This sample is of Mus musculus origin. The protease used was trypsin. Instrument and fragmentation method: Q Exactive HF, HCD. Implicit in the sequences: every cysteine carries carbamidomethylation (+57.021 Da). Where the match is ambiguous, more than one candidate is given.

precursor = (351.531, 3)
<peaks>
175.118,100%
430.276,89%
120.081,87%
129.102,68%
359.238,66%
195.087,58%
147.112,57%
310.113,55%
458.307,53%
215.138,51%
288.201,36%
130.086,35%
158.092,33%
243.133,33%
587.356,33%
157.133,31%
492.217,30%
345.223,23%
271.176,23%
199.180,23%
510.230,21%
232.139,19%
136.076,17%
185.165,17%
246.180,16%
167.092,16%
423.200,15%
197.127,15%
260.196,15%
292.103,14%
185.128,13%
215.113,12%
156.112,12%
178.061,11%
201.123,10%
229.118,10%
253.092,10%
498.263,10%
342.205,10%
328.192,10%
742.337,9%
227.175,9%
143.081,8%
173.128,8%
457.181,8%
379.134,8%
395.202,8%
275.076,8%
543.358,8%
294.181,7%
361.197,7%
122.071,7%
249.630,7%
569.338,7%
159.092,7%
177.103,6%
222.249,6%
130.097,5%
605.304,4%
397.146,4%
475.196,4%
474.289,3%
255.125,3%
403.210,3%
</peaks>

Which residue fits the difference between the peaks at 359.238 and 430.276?
Here the gap is 71.038, a match for alanine (A) with its residue mass of 71.037.

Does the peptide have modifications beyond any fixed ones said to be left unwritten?
No reportable modification.

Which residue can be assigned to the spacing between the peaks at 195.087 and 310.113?
Taking the difference yields 115.026, in agreement with aspartate (D), residue mass 115.027.

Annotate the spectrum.
175.118 (y(1) +R), 288.201 (y(2) +L), 359.238 (y(3) +A), 430.276 (y(4) +A), 543.358 (y(5) +L), 195.087 (b(2) +GH), 310.113 (b(3) +D), 423.200 (b(4) +I), 510.230 (b(5) +S), 158.092 (y(1)-NH3), 271.176 (y(2)-NH3), 292.103 (b(3)-H2O), 492.217 (b(5)-H2O), 605.304 (b(6)-H2O), 167.092 (a(2)), 395.202 (a(4)), 143.081 (AA internal), 157.133 (LA-CO internal), 173.128 (IS-CO internal), 185.128 (LA internal), 201.123 (IS internal), 229.118 (DI internal), 253.092 (HD internal)

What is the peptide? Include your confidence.
GHDISLAALR - near certain